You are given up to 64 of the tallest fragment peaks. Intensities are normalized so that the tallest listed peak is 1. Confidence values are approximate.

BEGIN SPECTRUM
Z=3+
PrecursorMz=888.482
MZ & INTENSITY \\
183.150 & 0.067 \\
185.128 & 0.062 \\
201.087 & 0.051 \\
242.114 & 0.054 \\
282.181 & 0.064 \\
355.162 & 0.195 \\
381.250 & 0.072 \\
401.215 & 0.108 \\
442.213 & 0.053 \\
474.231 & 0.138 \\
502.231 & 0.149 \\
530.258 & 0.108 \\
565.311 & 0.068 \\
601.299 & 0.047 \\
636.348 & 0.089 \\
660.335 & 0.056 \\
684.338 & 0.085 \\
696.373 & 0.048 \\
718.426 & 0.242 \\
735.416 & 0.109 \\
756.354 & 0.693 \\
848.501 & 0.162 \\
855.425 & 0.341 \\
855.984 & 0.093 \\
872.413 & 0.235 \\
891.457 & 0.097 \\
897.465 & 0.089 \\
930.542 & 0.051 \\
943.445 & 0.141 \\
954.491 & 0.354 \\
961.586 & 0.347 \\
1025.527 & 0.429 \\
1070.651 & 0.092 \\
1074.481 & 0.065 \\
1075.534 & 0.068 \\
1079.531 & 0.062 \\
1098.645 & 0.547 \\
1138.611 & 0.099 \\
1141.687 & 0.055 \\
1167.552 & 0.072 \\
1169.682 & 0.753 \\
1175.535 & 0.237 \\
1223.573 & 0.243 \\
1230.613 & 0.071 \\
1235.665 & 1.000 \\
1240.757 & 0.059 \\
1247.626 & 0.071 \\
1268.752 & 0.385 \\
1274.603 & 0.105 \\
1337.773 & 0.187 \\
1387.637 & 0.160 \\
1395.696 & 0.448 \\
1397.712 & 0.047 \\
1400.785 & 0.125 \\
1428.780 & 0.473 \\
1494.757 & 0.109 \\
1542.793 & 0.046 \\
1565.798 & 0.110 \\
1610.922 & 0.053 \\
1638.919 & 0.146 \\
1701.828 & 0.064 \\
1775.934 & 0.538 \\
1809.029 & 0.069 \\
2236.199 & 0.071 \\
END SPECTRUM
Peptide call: LGSVAHAVLLHAVC(+57.02)PIAVVPEEPER (prob. 99%)
PTMs: carbamidomethylation on C14
Formula: C119H195N33O34S
Bonds covered: 17 of 24
Protein: Universal stress protein (SRIMR7_28480, A0ABY3Z7H1)
Protein positions: 278-302
Precursor neutral mass: 2662.424 Da
Residues whose order the peaks leave open: L1-A5, P20-E21, P23-R25
Interpreted peaks:
185.128,internal-IA
282.181,internal-PIA
381.250,internal-PIAV
401.215,y3
442.213,internal-C(+57.02)PIA
530.258,y4
565.311,b6
636.348,b7
735.416,b8
756.354,y6
848.501,b9
855.425,y7
954.491,y8
961.586,b10
1025.527,y9
1070.651,a11
1098.645,b11
1138.611,y10
1141.687,a12
1169.682,b12
1235.665,y11
1240.757,a13
1268.752,b13
1395.696,y12
1400.785,a14
1428.780,b14
1494.757,y13
1565.798,y14
1610.922,a16
1638.919,b16
1809.029,b18
2236.199,y20

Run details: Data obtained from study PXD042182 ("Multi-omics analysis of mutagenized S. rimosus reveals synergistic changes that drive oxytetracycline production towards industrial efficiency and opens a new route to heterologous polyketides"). Organism of origin: Streptomyces rimosus subsp. rimosus. Sample details: material: cells. Proteins were subjected to digestion with trypsin. The instrument used was Q Exactive HF. Charge deconvolution was applied to those fragments whose charge was readable.